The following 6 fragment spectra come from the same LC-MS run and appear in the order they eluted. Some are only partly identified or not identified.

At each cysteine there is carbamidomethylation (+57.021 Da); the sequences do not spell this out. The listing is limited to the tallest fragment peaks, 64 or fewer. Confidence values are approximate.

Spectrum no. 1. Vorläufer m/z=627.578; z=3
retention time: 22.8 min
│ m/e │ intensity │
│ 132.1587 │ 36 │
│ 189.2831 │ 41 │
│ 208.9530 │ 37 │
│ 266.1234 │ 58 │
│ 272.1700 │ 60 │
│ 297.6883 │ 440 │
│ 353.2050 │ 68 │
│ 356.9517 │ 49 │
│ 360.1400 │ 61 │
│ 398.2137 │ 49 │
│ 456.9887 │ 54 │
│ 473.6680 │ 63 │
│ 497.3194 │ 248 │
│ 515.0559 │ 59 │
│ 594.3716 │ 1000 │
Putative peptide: HQAS[Phospho]DS[Phospho]ENEEPPKPR (0.90)
Cleavages seen: 4 of 14; Taxon: Homo sapiens
Identified fragments: b2 (266.1234); y2 (272.1700); y5 2+ (297.6883); y6-H2O 2+ (353.2050); y4 (497.3194); y5 (594.3716)

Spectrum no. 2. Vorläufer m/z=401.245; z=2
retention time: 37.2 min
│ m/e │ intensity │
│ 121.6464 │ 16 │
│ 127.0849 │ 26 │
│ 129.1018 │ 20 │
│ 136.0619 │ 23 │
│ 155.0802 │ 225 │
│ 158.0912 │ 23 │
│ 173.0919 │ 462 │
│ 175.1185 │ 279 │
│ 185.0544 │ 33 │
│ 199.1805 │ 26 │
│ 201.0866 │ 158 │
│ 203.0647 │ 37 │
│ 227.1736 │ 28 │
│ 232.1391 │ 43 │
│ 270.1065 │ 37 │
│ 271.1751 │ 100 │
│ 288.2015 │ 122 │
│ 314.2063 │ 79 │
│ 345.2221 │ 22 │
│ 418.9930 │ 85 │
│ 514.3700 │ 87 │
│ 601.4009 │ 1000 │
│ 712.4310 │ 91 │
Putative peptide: AESIIIR (0.50); alternatively AESLLLR (0.50)
The I/L forms fit the peaks equally well.
Identified fragments, assuming the first: y1-NH3 (158.0912); a2 (173.0919); y1 (175.1185); int. II-CO (199.1805); b2 (201.0866); int. II (227.1736); b3-H2O (270.1065); y2-NH3 (271.1751); y2 (288.2015); int. SII (314.2063); y4 (514.3700); y5 (601.4009); y6-H2O (712.4310)

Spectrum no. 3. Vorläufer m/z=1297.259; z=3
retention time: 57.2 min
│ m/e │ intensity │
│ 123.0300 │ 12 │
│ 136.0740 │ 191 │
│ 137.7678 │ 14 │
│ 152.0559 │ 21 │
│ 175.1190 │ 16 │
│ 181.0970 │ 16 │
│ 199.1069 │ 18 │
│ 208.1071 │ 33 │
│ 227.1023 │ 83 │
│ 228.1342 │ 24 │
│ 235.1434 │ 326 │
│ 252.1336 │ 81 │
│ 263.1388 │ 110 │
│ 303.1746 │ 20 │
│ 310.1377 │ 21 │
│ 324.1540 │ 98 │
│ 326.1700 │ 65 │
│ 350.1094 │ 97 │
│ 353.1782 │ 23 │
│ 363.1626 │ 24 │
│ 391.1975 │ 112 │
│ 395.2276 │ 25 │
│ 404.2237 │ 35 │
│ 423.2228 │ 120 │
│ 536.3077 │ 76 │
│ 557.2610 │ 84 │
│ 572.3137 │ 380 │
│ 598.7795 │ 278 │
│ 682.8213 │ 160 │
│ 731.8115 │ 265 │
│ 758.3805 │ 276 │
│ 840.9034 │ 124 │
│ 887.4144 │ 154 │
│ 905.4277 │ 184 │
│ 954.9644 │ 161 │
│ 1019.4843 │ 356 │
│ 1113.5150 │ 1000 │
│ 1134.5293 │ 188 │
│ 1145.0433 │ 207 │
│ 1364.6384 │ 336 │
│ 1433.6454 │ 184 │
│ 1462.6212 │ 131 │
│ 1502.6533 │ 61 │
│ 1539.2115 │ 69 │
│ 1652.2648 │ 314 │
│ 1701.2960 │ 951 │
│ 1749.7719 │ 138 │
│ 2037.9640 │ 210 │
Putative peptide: YVQPPEVIGPMRPEQFSDEVEPAT[Phospho]PEEGEPATQR (0.90)
Cleavages seen: 10 of 33
Identified fragments: Imm-Y (136.0740); y1 (175.1190); int. PE-CO (199.1069); int. PE (227.1023); int. VQ (228.1342); a2 (235.1434); b2 (263.1388); y2 (303.1746); int. PPE (324.1540); int. PEV (326.1700); int. PAT[Phospho] (350.1094); int. QFS (363.1626); b3 (391.1975); y3 (404.2237); int. PPEV (423.2228); int. PPEVI (536.3077); y10 2+ (557.2610); y5 (572.3137); y11-H3PO4 2+ (598.7795); y13-H3PO4 2+ (682.8213); y13 2+ (731.8115); y7 (758.3805); y8 (887.4144); y10 (1113.5150); y13-H3PO4 (1364.6384); y26-H3PO4 2+ (1433.6454); y13 (1462.6212); y31-H3PO4 2+ (1701.2960)

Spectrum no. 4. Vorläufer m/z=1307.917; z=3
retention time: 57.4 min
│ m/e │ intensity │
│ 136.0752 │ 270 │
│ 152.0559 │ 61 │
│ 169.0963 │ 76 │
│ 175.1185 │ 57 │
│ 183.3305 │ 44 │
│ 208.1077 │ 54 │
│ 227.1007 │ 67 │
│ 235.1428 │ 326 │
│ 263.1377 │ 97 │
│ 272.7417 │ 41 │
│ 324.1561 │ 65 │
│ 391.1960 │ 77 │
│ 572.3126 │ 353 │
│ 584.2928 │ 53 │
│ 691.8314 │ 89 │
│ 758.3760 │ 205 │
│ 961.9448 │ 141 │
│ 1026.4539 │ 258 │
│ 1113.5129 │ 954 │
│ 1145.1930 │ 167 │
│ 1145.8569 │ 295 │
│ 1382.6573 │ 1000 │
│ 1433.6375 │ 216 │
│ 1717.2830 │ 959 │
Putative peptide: YVQPPEMIGPMRPEQFS[Phospho]DEVEPATPEEGEPATQR (0.60); alternatively something else (0.40)
Identified fragments: Imm-Y (136.0752); int. PA (169.0963); y1 (175.1185); int. PE (227.1007); a2 (235.1428); b2 (263.1377); int. PPE (324.1561); b3 (391.1960); y5 (572.3126); y13 2+ (691.8314); y7 (758.3760); y10 (1113.5129); y13 (1382.6573); y26-H3PO4 2+ (1433.6375); y31-H3PO4 2+ (1717.2830)

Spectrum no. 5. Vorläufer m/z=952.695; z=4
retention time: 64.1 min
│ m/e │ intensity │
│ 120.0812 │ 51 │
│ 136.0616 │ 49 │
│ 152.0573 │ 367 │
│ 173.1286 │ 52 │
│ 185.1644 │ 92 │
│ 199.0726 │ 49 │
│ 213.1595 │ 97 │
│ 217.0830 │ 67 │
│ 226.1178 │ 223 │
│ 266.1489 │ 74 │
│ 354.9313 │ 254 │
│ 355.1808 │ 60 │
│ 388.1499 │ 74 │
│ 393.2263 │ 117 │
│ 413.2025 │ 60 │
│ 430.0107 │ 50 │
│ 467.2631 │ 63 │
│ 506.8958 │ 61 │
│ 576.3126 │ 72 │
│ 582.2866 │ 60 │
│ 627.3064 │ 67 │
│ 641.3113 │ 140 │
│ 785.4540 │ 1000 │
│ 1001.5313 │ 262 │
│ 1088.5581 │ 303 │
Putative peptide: not identified

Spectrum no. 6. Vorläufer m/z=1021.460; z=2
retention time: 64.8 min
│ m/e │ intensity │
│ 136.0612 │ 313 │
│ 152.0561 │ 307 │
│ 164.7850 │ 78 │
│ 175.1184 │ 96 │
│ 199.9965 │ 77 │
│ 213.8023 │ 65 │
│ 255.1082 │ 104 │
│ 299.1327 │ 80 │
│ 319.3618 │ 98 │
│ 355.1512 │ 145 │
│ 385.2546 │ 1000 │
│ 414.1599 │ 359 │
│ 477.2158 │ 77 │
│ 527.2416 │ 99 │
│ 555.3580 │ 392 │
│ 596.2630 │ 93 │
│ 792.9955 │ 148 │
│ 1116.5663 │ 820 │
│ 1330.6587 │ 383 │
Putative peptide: S[Phospho]TQDLSDVSMDEVGIPLR (0.60); alternatively ST[Phospho]QDLSDVSMDEVGIPLR (0.20); alternatively STQDLS[Phospho]DVSMDEVGIPLR (0.05)
The peaks do not settle the modification site.
Taxon: Homo sapiens
Identified fragments, assuming the first: y1 (175.1184); b3-H3PO4 (299.1327); y3 (385.2546); b4-H3PO4 (414.1599); b5-H3PO4 (527.2416); y5 (555.3580); y10 (1116.5663); y12 (1330.6587)

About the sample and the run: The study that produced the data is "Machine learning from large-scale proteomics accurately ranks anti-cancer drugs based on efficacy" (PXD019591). Origin (species): Homo sapiens. Urea lysis, trypsin digestion, Oasis HLB desalting, TiO2 phosphopeptide enrichment; LC-MS/MS on Dionex UltiMate 3000 with Q Exactive Plus, 60 min gradient, data-dependent HCD acquisition. Experimental condition: material: cancer cell line. Protease used: trypsin. Mass spectrometer used: Q Exactive Plus.